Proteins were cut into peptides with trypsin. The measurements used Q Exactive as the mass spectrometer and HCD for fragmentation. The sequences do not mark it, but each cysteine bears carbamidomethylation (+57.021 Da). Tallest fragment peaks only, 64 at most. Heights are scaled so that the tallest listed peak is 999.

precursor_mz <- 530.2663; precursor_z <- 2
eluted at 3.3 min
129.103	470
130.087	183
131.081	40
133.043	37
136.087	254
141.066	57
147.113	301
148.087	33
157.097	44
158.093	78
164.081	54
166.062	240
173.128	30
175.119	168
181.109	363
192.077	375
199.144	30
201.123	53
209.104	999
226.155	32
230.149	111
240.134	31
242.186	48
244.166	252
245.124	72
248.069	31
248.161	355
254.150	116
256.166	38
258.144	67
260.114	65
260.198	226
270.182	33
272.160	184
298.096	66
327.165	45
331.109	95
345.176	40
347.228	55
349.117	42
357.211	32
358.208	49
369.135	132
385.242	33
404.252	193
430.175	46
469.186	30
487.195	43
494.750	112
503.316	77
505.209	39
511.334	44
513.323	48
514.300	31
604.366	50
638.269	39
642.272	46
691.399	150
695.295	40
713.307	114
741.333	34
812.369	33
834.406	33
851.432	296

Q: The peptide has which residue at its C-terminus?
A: K, that is, lysine.

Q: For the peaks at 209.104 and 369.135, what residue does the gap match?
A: The spacing comes out at 160.031. That corresponds to cysteine (C) with carbamidomethylation, residue mass 160.031.

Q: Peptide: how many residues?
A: 10 residues.

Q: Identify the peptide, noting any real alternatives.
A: AHCSTVGVTK
Reliability: confident
Lower-ranked matches: none found

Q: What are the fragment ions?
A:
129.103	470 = y1-18
130.087	183 = y1-17
131.081	40 = none
133.043	37 = C(cam) immonium
136.087	254 = none
141.066	57 = none
147.113	301 = y1
148.087	33 = none
157.097	44 = int(VG)
158.093	78 = none
164.081	54 = none
166.062	240 = none
173.128	30 = int(TV-28)
175.119	168 = none
181.109	363 = a2
192.077	375 = none
199.144	30 = none
201.123	53 = int(TV)
209.104	999 = b2
226.155	32 = none
230.149	111 = y2-18
240.134	31 = int(TVG-18)
242.186	48 = none
244.166	252 = none
245.124	72 = none
248.069	31 = int(CS)
248.161	355 = y2
254.150	116 = none
256.166	38 = int(VGV)
258.144	67 = int(TVG)
260.114	65 = none
260.198	226 = none
270.182	33 = none
272.160	184 = none
298.096	66 = int(HC)
327.165	45 = none
331.109	95 = int(CST-18)
345.176	40 = int(STVG)
347.228	55 = y3
349.117	42 = int(CST)
357.211	32 = int(TVGV)
358.208	49 = none
369.135	132 = b3
385.242	33 = none
404.252	193 = y4
430.175	46 = none
469.186	30 = none
487.195	43 = none
494.750	112 = y9^2
503.316	77 = y5
505.209	39 = none
511.334	44 = none
513.323	48 = none
514.300	31 = none
604.366	50 = y6
638.269	39 = b6-18
642.272	46 = none
691.399	150 = y7
695.295	40 = b7-18
713.307	114 = b7
741.333	34 = none
812.369	33 = b8
834.406	33 = y8-17
851.432	296 = y8

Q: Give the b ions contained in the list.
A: b2, b3, b7 and b8.